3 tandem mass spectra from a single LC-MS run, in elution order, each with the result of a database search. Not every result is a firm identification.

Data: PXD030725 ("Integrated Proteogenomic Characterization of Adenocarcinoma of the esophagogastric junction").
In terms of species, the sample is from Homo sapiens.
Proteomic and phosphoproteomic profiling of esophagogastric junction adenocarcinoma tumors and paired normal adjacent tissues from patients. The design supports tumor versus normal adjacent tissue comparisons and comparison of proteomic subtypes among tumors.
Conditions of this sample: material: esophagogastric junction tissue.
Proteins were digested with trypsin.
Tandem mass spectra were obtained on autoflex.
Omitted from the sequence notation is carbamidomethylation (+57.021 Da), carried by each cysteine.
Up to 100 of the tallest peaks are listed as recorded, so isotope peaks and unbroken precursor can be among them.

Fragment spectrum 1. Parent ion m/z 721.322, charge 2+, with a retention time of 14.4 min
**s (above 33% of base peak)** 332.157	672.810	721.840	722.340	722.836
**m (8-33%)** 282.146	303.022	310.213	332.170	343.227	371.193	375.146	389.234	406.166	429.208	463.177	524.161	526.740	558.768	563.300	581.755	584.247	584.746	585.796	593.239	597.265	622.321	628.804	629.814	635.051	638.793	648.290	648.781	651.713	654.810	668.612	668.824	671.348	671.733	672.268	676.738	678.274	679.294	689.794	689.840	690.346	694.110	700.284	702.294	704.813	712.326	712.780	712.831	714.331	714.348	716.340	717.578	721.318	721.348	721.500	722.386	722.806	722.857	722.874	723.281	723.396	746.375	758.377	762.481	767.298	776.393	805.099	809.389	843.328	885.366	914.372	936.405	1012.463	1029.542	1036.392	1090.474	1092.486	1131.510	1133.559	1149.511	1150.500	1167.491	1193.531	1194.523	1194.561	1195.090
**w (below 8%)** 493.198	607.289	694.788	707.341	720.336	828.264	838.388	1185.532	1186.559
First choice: no peptide assigned

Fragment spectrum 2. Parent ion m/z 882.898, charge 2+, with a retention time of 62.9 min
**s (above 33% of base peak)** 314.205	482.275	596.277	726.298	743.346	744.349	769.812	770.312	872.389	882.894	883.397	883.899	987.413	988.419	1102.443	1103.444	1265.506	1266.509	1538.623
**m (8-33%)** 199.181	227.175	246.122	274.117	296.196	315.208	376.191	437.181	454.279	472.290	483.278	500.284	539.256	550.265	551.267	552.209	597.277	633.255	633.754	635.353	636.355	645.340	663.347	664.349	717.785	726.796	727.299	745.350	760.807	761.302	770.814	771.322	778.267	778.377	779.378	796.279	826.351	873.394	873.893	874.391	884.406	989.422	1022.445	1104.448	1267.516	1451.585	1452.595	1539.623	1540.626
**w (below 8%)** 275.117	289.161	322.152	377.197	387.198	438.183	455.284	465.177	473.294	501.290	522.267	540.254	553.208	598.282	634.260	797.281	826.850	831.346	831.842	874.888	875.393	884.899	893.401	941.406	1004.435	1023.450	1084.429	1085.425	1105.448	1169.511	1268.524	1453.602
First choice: LISWYDNEFGYSNR selected as M+1 0.90
Residues the ladder does not order: N13-R14
Peak identities: y2 at 289.16 | y3 at 376.19 | y4 at 539.26 | y5 at 596.28 | y6 at 743.35 | y7 at 872.39 | b2 at 227.18 | b3 at 314.21 | b4 at 500.28 | b5 at 663.35 | b6 at 778.38 | y9-17 at 1084.43 | y12-17^2 at 760.81 | b3-18 at 296.20 | b4-18 at 482.28 | b5-18 at 645.34 | b8-17 at 1004.44 | a2 at 199.18 | a4 at 472.29 | a5 at 635.35 | int(SWY) at 437.18 | int(WYD) at 465.18 | int(ISWY) at 550.27 | int(SWYD) at 552.21 | b3 M+1 at 315.21 | y3 M+1 at 377.20 | int(SWY) M+1 at 438.18 | a4 M+1 at 473.29 | b4-18 M+1 at 483.28 | b4 M+1 at 501.29 | int(ISWY) M+1 at 551.27 | int(SWYD) M+1 at 553.21 | y5 M+1 at 597.28 | y5 M+2 at 598.28 | a5 M+1 at 636.36 | b5 M+1 at 664.35 | y6 M+1 at 744.35 | y6 M+2 at 745.35 | y12-17^2 M+1 at 761.30 | b6 M+1 at 779.38 | y7 M+1 at 873.39 | y7 M+2 at 874.39 | y7 M+3 at 875.39 | y9-17 M+1 at 1085.43

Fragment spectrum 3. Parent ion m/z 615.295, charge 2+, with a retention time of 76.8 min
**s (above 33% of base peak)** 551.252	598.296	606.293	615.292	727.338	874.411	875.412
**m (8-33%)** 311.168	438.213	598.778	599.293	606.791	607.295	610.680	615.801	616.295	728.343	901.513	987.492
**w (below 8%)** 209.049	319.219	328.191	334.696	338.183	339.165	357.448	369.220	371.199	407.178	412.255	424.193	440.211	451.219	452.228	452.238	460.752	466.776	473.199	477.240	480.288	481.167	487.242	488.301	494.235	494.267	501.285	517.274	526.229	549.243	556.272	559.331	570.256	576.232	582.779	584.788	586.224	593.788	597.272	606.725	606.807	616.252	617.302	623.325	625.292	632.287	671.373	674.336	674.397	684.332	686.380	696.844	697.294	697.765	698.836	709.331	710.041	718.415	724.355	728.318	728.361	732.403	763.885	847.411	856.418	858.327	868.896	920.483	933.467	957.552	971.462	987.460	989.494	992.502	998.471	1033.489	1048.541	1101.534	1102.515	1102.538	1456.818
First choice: QNIFEFFER 0.90
Protein's organism: Homo sapiens | Residues the ladder does not order: F6-R9
Peak identities: y4 at 598.30 | y5 at 727.34 | y6 at 874.41 | y7 at 987.49 | y8 at 1101.53 | y5-18 at 709.33 | b3-18 at 338.18 | b3-17 at 339.17 | p-18^2 at 606.29 | p-18^2 M+1 at 606.79 | p-18^2 M+2 at 607.30 | y5 M+1 at 728.34 | y6 M+1 at 875.41 | y8 M+1 at 1102.54